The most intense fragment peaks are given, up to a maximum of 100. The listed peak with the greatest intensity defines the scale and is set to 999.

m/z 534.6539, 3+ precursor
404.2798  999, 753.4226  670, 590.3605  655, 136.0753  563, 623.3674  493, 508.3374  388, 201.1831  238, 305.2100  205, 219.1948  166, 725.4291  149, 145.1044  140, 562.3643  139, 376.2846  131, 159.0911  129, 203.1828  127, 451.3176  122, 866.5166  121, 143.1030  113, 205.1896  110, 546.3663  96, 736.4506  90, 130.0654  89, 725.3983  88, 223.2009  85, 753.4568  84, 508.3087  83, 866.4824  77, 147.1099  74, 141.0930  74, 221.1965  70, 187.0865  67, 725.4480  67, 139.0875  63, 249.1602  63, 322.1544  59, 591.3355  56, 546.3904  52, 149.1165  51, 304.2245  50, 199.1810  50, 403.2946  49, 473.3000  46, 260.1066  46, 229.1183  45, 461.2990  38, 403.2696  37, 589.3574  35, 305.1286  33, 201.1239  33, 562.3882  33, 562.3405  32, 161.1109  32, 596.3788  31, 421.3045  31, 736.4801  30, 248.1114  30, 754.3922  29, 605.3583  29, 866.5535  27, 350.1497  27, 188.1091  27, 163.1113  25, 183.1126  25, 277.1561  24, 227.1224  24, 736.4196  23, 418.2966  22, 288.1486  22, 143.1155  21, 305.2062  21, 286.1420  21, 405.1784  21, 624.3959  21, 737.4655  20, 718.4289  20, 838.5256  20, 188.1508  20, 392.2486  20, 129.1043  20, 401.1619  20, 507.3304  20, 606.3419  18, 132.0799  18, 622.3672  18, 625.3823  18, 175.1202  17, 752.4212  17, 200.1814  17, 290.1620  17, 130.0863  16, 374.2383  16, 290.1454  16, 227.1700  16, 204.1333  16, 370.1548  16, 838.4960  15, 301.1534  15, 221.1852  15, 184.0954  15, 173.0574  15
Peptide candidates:
* (itraq8)-VWYLLDGK(itraq8)	firm
PTMs: an iTRAQ 8-plex tag on the N-terminus and an iTRAQ 8-plex tag on K8
Chemical formula: C63[13C]14H120N16[15N]2O18
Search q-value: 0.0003
Protein: Mitochondrial ribosomal protein L13 (MRPL13, A0ABI7XYK1)
Position in protein: 17-24
Measured neutral mass: 1600.940 Da
Order taken from the database: none
Fragment matches:
b1 404.2798
b3 753.4226
b2 590.3605
immonium Y 136.0753
y3 623.3674
y2 508.3374
whole tag 305.2100
a3 725.4291
a2 562.3643
a1 376.2846
immonium W 159.0911
y1 451.3176
y4 736.4506
YL-CO internal 249.1602
WY-CO internal 322.1544
LD internal 229.1183
LD-CO internal 201.1239
y3-H2O 605.3583
WY internal 350.1497
YL internal 277.1561
LDG internal 286.1420
y3-NH3 606.3419
DG internal 173.0574

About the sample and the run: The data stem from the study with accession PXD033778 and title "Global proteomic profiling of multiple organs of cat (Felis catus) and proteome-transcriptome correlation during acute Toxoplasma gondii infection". Origin (species): Felis catus. Sample conditions: time: 7 days post-infection. Protease: trypsin. These spectra were measured on TripleTOF 5600.